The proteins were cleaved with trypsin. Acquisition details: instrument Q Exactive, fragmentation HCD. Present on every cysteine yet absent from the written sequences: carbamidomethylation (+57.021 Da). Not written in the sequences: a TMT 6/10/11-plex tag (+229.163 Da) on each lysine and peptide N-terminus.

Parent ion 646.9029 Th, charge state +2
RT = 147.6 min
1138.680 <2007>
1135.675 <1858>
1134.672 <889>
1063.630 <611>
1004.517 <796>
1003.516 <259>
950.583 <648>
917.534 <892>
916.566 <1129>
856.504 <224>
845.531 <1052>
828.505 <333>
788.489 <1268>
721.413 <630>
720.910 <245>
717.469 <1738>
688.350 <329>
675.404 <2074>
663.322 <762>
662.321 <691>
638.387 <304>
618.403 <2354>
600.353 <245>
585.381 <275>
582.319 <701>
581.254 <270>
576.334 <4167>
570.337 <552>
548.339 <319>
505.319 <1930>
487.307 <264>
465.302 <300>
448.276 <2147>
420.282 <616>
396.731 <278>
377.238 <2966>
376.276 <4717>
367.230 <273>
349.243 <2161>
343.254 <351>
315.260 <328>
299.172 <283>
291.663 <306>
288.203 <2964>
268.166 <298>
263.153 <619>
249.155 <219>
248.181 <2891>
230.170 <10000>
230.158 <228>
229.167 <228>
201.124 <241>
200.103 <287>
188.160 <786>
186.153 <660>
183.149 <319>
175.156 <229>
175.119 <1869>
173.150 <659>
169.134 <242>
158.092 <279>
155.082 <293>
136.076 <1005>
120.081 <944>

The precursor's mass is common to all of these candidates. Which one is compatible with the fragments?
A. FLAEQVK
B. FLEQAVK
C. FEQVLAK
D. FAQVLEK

Chosen: D (FAQVLEK). How many b and y ions does each candidate match? 4 for A, 4 for B, 4 for C and 12 for D.

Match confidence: 0.99
Ions assigned: 120.08 (immonium F), 200.10 (int. AQ), 230.17 (tag ion), 299.17 (int. AQV), 349.24 (a1), 376.28 (y1), 377.24 (b1), 420.28 (a2), 448.28 (b2), 487.31 (y2-H2O), 505.32 (y2), 548.34 (a3), 576.33 (b3), 618.40 (y3), 638.39 (precursor-NH3 2+), 675.40 (b4), 717.47 (y4), 788.49 (b5), 828.51 (y5-NH3), 845.53 (y5), 916.57 (y6), 917.53 (b6)